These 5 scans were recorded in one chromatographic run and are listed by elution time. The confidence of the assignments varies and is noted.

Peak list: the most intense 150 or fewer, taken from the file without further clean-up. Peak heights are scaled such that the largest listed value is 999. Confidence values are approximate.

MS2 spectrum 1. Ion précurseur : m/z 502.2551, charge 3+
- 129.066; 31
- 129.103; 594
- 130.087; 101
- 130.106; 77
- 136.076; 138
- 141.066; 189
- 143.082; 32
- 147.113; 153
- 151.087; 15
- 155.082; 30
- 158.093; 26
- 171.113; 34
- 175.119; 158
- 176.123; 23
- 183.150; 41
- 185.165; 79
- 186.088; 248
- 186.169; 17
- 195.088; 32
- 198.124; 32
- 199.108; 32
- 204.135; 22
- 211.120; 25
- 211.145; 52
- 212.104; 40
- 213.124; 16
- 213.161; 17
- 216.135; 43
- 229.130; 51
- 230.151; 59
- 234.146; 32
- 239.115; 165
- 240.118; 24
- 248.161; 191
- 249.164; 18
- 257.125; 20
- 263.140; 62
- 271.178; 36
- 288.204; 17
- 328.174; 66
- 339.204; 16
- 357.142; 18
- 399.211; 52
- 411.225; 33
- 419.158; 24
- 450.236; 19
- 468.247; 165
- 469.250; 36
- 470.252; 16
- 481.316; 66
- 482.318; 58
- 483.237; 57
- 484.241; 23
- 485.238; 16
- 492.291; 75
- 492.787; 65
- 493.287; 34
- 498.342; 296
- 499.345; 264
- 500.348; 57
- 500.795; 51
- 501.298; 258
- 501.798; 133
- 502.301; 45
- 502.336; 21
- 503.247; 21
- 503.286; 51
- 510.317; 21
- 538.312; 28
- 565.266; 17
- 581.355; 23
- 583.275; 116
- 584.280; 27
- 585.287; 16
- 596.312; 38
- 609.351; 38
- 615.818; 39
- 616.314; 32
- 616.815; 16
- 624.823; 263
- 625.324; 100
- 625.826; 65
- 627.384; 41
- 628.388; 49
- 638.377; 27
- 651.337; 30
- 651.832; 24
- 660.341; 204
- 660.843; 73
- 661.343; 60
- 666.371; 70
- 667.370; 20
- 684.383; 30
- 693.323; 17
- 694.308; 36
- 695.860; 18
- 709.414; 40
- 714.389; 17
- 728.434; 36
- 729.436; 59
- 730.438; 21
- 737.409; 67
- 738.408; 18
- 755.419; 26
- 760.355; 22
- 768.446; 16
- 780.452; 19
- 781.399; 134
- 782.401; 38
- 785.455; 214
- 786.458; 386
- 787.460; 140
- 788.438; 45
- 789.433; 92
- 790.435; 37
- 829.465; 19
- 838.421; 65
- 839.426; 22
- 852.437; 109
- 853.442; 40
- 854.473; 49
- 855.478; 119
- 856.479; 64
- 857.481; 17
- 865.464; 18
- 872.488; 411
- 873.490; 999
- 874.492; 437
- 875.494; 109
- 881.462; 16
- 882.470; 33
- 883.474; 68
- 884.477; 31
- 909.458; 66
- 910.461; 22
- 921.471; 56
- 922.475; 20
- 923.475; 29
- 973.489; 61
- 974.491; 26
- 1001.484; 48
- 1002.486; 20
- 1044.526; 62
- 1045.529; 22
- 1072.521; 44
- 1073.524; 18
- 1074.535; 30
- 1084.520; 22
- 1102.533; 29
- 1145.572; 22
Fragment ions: 147.11 -> y1+; 248.16 -> y2+; 411.23 -> y3+; 468.25 -> y4+; 583.28 -> y5+; 921.47 -> y8+; 596.31 -> y10++; 624.82 -> y11++; 660.34 -> y12++; 695.86 -> y13++; 186.09 -> b3+; 257.13 -> b4+; 129.10 -> y1-H2O+; 130.09 -> y1-NH3+; 230.15 -> y2-H2O+; 450.24 -> y4-H2O+; 565.27 -> y5-H2O+; 693.32 -> y6-H2O+; 694.31 -> y6-NH3+; 615.82 -> y11-H2O++; 651.34 -> y12-H2O++; 239.12 -> b4-H2O+; 158.09 -> a3+; 229.13 -> a4+; 328.17 -> internal GNR; 339.20 -> internal PLQ; 399.21 -> internal AGNR; 136.08 -> Imm-Y; 130.11 -> y1-H2O+ 13C; 240.12 -> b4-H2O+ 13C; 249.16 -> y2+ 13C; 469.25 -> y4+ 13C; 470.25 -> y4+ 13C2; 584.28 -> y5+ 13C; 585.29 -> y5+ 13C2; 616.31 -> y11-H2O++ 13C; 616.82 -> y11-H2O++ 13C2; 625.32 -> y11++ 13C; 625.83 -> y11++ 13C2; 660.84 -> y12++ 13C; 661.34 -> y12++ 13C2; 922.48 -> y8+ 13C
ID: GGAAGNRPLQN(deam)GYTK
Estimated confidence: very high, 99%
PTMs: deamidation on N11
Elemental formula: C63H101N21O22
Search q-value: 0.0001

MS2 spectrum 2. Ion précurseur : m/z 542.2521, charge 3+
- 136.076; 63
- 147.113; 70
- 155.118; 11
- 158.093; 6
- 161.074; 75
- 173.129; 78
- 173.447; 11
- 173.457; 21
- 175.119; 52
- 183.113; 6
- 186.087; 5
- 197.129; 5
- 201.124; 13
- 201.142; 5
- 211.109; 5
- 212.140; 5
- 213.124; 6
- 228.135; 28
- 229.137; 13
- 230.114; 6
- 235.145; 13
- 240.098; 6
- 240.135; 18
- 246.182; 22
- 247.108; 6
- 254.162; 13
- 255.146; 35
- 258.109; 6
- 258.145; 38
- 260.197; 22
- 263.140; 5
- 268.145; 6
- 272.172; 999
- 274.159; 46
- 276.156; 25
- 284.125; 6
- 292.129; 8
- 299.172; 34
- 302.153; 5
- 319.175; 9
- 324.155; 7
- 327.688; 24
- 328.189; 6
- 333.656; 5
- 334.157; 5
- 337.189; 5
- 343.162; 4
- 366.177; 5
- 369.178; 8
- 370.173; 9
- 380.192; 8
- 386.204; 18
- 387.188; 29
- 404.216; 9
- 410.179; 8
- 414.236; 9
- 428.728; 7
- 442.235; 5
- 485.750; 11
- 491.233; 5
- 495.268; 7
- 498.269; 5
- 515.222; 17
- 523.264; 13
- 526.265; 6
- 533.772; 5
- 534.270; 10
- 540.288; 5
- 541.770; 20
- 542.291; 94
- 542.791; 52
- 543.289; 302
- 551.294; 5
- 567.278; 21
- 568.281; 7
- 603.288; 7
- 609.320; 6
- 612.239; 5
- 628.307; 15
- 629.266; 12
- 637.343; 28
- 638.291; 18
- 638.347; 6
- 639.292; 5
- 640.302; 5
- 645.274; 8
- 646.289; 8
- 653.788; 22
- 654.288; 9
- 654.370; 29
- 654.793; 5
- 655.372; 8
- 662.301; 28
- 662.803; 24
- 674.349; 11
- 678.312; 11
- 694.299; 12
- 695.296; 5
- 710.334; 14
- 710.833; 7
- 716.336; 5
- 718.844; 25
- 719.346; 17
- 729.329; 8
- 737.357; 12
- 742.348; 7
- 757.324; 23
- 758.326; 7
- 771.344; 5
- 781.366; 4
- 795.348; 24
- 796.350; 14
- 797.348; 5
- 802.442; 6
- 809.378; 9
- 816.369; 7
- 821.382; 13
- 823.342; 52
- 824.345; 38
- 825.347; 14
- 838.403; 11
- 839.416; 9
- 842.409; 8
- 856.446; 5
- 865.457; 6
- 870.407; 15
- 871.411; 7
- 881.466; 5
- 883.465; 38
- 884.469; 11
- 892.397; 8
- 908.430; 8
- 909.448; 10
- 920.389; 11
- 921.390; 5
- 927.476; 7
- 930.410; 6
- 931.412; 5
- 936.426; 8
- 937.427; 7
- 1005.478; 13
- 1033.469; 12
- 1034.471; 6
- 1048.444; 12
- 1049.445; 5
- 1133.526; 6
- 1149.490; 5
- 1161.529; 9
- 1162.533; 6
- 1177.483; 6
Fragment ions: 147.11 -> y1+; 276.16 -> y2+; 404.22 -> y3+; 567.28 -> y4+; 809.38 -> y6+; 662.30 -> y10++; 718.84 -> y11++; 302.15 -> b2+; 816.37 -> b6+; 930.41 -> b7+; 258.15 -> y2-H2O+; 386.20 -> y3-H2O+; 387.19 -> y3-NH3+; 678.31 -> y5-NH3+; 653.79 -> y10-NH3++; 710.33 -> y11-NH3++; 161.07 -> a1+; 274.16 -> a2+; 515.22 -> internal NRED; 136.08 -> Imm-Y; 568.28 -> y4+ 13C; 654.29 -> y10-NH3++ 13C; 654.79 -> y10-NH3++ 13C2; 662.80 -> y10++ 13C; 710.83 -> y11-NH3++ 13C; 719.35 -> y11++ 13C; 931.41 -> b7+ 13C
ID: (cam)-MLNREDNQYQEK
Estimated confidence: very low, 35%

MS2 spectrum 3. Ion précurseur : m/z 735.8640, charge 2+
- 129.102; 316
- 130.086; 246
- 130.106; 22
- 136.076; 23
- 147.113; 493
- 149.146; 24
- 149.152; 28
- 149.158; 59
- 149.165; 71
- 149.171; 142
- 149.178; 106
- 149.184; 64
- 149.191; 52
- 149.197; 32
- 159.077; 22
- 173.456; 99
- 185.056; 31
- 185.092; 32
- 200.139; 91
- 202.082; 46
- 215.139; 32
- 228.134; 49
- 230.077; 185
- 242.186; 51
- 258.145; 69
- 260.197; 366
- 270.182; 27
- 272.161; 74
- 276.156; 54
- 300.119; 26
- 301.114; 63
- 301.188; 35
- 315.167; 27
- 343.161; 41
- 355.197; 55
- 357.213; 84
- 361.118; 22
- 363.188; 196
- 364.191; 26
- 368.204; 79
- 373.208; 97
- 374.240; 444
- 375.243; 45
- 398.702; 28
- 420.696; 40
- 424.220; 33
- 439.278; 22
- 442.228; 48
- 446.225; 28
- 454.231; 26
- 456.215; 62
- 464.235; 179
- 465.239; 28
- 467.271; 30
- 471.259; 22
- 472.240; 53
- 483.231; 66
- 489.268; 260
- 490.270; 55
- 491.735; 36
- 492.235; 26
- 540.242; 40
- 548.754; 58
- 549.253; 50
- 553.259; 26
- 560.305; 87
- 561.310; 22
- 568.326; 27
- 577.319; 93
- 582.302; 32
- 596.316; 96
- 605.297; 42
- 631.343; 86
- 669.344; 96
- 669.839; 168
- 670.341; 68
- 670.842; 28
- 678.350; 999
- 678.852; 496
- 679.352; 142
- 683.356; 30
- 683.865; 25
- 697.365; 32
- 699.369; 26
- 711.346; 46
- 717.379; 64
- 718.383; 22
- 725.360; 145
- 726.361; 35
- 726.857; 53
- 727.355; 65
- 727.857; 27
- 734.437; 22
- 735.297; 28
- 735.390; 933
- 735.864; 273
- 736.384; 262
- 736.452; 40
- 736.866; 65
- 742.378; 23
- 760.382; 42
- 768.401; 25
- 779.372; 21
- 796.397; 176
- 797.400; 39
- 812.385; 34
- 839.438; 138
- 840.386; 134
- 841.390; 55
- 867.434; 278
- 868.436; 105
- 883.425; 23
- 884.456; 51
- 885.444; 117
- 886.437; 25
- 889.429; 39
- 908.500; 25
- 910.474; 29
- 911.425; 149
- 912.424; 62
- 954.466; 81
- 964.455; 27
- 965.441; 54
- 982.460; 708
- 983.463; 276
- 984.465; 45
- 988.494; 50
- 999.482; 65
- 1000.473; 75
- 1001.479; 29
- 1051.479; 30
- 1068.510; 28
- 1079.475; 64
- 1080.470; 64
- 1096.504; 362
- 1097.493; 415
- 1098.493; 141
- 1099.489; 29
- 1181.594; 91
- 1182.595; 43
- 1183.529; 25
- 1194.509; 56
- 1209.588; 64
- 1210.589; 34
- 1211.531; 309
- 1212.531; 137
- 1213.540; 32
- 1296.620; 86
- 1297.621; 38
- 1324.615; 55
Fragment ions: 147.11 -> y1+; 260.20 -> y2+; 374.24 -> y3+; 489.27 -> y4+; 560.31 -> y5+; 631.34 -> y6+; 760.38 -> y7+; 889.43 -> y8+; 988.49 -> y9+; 678.35 -> y12++; 483.23 -> b4+; 582.30 -> b5+; 711.35 -> b6+; 840.39 -> b7+; 420.70 -> b7++; 911.43 -> b8+; 456.22 -> b8++; 982.46 -> b9+; 491.74 -> b9++; 1097.49 -> b10+; 1211.53 -> b11+; 1324.62 -> b12+; 129.10 -> y1-H2O+; 130.09 -> y1-NH3+; 242.19 -> y2-H2O+; 357.21 -> y3-NH3+; 471.26 -> y4-H2O+; 472.24 -> y4-NH3+; 742.38 -> y7-H2O+; 669.34 -> y12-H2O++; 669.84 -> y12-NH3++; 964.46 -> b9-H2O+; 965.44 -> b9-NH3+; 1079.48 -> b10-H2O+; 540.24 -> b10-H2O++; 1194.51 -> b11-NH3+; 185.09 -> a2+; 883.43 -> a8+; 954.47 -> a9+; 1183.53 -> a11+; 1296.62 -> a12+; 726.86 -> precursor-H2O++; 727.36 -> precursor-NH3++; 735.86 -> precursor++; 200.14 -> internal NL-CO; 202.08 -> internal N(deam)N-CO; 228.13 -> internal NL; 230.08 -> internal N(deam)N; 301.11 -> internal AN(deam)N; 343.16 -> internal N(deam)NL; 368.20 -> internal PNR; 467.27 -> internal PNRV; 596.32 -> internal PNRVE; 725.36 -> internal PNRVEE; 130.11 -> y1-H2O+ 13C; 375.24 -> y3+ 13C; 490.27 -> y4+ 13C; 492.24 -> b9++ 13C; 561.31 -> y5+ 13C; 670.34 -> y12-NH3++ 13C; 670.84 -> y12-NH3++ 13C2; 678.85 -> y12++ 13C; 679.35 -> y12++ 13C2; 726.36 -> internal PNRVEE 13C; 727.86 -> precursor-NH3++ 13C; 841.39 -> b7+ 13C; 912.42 -> b8+ 13C; 983.46 -> b9+ 13C; 984.47 -> b9+ 13C2; 1080.47 -> b10-H2O+ 13C; 1098.49 -> b10+ 13C; 1099.49 -> b10+ 13C2; 1212.53 -> b11+ 13C; 1213.54 -> b11+ 13C2; 1297.62 -> a12+ 13C
ID: DPNRVEEAAN(deam)NLK
Estimated confidence: moderate, 70%
Other possibilities: DPNRVEEAANN(deam)LK [very low, 25%]
The fragments leave the site open.

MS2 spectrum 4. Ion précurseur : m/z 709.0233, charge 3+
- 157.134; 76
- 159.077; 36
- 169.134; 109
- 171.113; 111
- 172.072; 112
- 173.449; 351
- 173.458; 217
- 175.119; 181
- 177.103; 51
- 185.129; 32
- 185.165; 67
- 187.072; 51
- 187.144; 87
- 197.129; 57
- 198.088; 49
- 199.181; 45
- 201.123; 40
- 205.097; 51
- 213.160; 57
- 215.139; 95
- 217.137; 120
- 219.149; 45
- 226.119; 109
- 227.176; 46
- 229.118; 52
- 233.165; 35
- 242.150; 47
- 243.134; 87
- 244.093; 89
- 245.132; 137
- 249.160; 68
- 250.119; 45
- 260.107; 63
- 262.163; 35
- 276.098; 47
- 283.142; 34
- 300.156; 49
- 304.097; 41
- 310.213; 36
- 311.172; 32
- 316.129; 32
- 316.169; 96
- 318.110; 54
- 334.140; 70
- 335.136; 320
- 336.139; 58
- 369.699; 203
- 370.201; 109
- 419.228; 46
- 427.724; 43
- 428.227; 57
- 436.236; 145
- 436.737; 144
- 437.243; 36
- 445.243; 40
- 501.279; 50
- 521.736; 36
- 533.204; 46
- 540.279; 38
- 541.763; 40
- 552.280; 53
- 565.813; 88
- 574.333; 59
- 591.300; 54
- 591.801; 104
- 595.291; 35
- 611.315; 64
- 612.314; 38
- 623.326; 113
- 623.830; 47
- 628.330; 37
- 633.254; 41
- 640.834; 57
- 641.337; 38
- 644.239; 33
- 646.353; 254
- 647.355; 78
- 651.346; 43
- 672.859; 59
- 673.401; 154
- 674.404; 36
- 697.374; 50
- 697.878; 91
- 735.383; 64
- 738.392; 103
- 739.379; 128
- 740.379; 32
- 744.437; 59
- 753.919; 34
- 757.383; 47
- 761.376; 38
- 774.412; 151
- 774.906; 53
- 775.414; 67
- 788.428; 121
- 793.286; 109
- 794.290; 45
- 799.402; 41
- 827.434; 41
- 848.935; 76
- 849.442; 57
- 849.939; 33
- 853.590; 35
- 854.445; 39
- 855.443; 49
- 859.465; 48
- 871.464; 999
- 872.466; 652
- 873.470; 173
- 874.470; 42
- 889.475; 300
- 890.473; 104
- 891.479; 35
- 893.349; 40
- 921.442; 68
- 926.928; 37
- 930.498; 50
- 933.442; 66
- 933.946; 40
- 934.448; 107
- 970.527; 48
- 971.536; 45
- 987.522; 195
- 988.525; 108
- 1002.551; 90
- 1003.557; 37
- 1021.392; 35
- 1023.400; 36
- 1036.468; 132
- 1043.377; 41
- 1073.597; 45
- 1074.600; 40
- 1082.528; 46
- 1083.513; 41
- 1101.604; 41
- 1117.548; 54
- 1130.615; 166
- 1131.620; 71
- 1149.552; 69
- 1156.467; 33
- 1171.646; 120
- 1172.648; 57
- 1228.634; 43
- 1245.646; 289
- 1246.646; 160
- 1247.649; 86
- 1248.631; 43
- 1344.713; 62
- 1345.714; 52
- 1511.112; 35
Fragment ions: 673.40 -> y5+; 788.43 -> y6+; 889.48 -> y7+; 445.24 -> y7++; 1002.55 -> y8+; 1073.60 -> y9+; 1130.62 -> y10+; 565.81 -> y10++; 1245.65 -> y11+; 623.33 -> y11++; 1344.71 -> y12+; 672.86 -> y12++; 172.07 -> b2+; 335.14 -> b3+; 871.46 -> y7-H2O+; 436.24 -> y7-H2O++; 318.11 -> b3-NH3+; 242.15 -> internal GAI; 244.09 -> internal N(deam)GA; 300.16 -> internal LEG; 316.13 -> internal EGF-H2O; 334.14 -> internal EGF; 336.14 -> b3+ 13C; 436.74 -> y7-H2O++ 13C; 623.83 -> y11++ 13C; 674.40 -> y5+ 13C; 872.47 -> y7-H2O+ 13C; 873.47 -> y7-H2O+ 13C2; 874.47 -> y7-H2O+ 13C3; 890.47 -> y7+ 13C; 891.48 -> y7+ 13C2; 1003.56 -> y8+ 13C; 1074.60 -> y9+ 13C; 1131.62 -> y10+ 13C; 1246.65 -> y11+ 13C; 1247.65 -> y11+ 13C2; 1345.71 -> y12+ 13C
ID: NGYLEGFVN(deam)GAITDEQLRK
Estimated confidence: high, 90%
PTMs: deamidation on N9
Elemental formula: C93H145N25O32

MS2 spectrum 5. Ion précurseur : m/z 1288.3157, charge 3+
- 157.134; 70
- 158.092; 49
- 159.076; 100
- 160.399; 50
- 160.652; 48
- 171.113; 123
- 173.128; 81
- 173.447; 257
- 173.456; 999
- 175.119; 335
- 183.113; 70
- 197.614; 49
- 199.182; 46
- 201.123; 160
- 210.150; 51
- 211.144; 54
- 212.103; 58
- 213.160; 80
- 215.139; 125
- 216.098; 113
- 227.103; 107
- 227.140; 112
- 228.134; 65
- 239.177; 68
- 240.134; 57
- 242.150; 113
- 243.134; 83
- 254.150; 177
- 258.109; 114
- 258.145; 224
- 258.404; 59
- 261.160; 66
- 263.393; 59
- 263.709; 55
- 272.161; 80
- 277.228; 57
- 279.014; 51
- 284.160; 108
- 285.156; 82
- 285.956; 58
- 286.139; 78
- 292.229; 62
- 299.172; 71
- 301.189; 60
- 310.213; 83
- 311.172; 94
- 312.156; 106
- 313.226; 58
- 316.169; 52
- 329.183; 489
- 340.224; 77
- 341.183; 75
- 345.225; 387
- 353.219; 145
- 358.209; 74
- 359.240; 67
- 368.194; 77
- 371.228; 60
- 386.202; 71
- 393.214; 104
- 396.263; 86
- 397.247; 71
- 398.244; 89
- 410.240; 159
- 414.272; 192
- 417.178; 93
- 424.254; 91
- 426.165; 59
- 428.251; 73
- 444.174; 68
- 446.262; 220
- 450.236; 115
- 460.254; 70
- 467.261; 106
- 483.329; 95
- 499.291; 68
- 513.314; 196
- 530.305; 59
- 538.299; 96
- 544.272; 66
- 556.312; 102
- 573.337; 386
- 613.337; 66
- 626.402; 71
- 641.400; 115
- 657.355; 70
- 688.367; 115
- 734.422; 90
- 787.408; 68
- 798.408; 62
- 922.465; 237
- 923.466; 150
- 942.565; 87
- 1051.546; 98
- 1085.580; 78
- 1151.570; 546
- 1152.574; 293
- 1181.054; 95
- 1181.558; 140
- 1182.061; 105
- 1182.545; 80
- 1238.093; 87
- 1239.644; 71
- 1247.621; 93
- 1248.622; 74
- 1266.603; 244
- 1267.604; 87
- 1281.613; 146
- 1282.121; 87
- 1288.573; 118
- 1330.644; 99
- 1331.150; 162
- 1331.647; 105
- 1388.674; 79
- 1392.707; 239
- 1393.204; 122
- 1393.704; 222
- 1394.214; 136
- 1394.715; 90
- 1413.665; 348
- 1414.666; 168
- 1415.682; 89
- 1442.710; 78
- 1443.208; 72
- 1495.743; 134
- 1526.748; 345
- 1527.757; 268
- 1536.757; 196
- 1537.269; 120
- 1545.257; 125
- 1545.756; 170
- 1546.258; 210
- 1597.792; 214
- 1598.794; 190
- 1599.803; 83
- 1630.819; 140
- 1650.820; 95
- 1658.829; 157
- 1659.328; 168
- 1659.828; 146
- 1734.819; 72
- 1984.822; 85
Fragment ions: 175.12 -> y1+; 345.23 -> y3+; 460.25 -> y4+; 573.34 -> y5+; 688.37 -> y6+; 922.47 -> y8+; 1151.57 -> y10+; 1266.60 -> y11+; 1413.67 -> y12+; 1526.75 -> y13+; 1597.79 -> y14+; 159.08 -> b2+; 272.16 -> b3+; 329.18 -> b4+; 499.29 -> b6+; 556.31 -> b7+; 158.09 -> y1-NH3+; 1281.61 -> y22-NH3++; 254.15 -> b3-H2O+; 311.17 -> b4-H2O+; 424.25 -> b5-H2O+; 538.30 -> b7-H2O+; 301.19 -> a4+; 228.13 -> internal GLG; 240.13 -> internal SLG-H2O; 258.15 -> internal SLG; 285.16 -> internal GLGG; 286.14 -> internal DAV; 371.23 -> internal SLGL; 417.18 -> internal GLMD; 428.25 -> internal SQLV; 923.47 -> y8+ 13C; 1152.57 -> y10+ 13C; 1267.60 -> y11+ 13C; 1282.12 -> y22-NH3++ 13C; 1414.67 -> y12+ 13C; 1527.76 -> y13+ 13C; 1598.79 -> y14+ 13C; 1599.80 -> y14+ 13C2
ID: ASLGLGGITSQLVSLH(cam)EEGLMDALFDTQSFDLDAVR
Estimated confidence: very low, 30%

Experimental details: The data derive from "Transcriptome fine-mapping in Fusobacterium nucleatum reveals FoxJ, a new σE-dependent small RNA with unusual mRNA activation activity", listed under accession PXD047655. The biological material was derived from Fusobacterium nucleatum subsp. nucleatum ATCC 23726. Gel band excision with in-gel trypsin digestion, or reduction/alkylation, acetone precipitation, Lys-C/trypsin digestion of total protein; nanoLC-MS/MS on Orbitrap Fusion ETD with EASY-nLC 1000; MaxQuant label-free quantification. Experimental condition: strain: ATCC 23726; material: cells; genome: NZ_CP028109.1. The proteins underwent trypsin digestion. The instrument in this experiment was Orbitrap Fusion; ions were fragmented by HCD.